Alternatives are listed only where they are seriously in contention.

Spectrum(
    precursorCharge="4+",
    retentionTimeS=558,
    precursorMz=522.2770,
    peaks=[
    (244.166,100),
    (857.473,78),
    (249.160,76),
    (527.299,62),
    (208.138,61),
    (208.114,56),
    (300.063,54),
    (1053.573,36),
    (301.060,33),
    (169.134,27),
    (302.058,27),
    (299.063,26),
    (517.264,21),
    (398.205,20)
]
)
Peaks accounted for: 244.166 (y2), 857.473 (y7), 1053.573 (y9), 527.299 (y9++), 517.264 (b10++)
Top candidate: KAENKYAGGNPVC(+57.02)VRPTPK - tentative
Precursor neutral mass: 2085.079 Da

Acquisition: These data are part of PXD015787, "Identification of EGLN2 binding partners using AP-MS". Organism(s): Homo sapiens. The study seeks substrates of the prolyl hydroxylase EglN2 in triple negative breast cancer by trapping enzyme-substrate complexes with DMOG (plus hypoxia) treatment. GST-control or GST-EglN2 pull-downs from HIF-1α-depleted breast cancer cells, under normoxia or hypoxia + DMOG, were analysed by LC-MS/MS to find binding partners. Experimental condition: material: cell lysate GST pull-down; extract: GST affinity purification, tryptic peptides. The peptides come from proteins digested with trypsin. Which instrument and fragmentation? Q Exactive and HCD.